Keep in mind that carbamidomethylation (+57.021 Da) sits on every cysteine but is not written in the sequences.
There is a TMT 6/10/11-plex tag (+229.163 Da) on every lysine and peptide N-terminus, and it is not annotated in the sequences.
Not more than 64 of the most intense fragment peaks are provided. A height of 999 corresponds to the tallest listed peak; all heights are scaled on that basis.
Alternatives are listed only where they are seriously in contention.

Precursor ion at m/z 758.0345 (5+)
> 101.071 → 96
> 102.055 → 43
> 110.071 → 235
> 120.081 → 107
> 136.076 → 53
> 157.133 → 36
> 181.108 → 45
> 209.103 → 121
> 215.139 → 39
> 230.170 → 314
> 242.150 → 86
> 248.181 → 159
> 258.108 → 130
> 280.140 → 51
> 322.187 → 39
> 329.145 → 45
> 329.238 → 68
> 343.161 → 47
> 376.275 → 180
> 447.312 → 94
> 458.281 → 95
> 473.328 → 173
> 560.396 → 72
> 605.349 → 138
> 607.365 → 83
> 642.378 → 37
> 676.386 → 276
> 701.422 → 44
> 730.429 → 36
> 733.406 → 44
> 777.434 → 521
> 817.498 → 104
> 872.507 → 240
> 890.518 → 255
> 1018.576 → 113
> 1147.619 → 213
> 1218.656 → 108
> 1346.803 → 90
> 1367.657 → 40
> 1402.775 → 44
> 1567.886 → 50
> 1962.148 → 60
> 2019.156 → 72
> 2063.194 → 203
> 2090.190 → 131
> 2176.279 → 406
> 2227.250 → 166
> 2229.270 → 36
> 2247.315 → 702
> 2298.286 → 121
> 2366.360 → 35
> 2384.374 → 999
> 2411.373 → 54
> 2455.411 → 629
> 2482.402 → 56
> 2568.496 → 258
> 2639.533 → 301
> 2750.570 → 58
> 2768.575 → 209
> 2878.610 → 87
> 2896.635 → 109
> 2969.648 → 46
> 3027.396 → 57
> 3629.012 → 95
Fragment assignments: 376.275: y1 +K; 447.312: y2 +A; 560.396: y3 +L; 817.498: y5 +QE; 1346.803: y8 +GKD; 1962.148: y11 +EKE; 2063.194: y12 +T; 2176.279: y13 +L; 2247.315: y14 +A; 2384.374: y15 +H; 2455.411: y16 +A; 2568.496: y17 +L; 2639.533: y18 +A; 2768.575: y19 +E; 2896.635: y20 +Q; 329.238: b1 +V; 458.281: b2 +E; 605.349: b3 +F; 676.386: b4 +A; 777.434: b5 +T; 890.518: b6 +L; 1018.576: b7 +Q; 1147.619: b8 +E; 1218.656: b9 +A; 1402.775: b11 +LA; 2969.648: b21; 2366.360: y15-H2O; 2750.570: y19-H2O; 2878.610: y20-H2O; 872.507: b6-H2O; 181.108: internal-AH-CO; 209.103: internal-AH; 215.139: internal-TL; 242.150: internal-LQ; 258.108: internal-QE; 280.140: internal-AHA; 322.187: internal-LAH; 329.145: internal-QEA; 101.071: imm Q; 102.055: imm E; 110.071: imm H; 120.081: imm F; 230.170: tag ion
First choice: VEFATLQEALAHALTEKEGKDQELAK
Confidence: near certain
Modified residues: only the fixed ones; Calculated mass: 3785.1386 Da; Error: -0.7 ppm; Explained intensity: 84%; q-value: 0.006; Source protein: Nuclear mitotic apparatus protein 1 (NUMA1, Q14980)

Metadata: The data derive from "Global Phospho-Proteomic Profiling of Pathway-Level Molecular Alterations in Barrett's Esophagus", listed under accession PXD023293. Taxon: Homo sapiens. Sample details: material: esophageal biopsy; multiplexed: Barrett's esophagus, paired adjacent normal and non-Barrett's control biopsies. Peptides were produced with trypsin as the protease. Spectra were acquired on Q Exactive HF-X. Charge deconvolution was applied to those fragments whose charge was readable.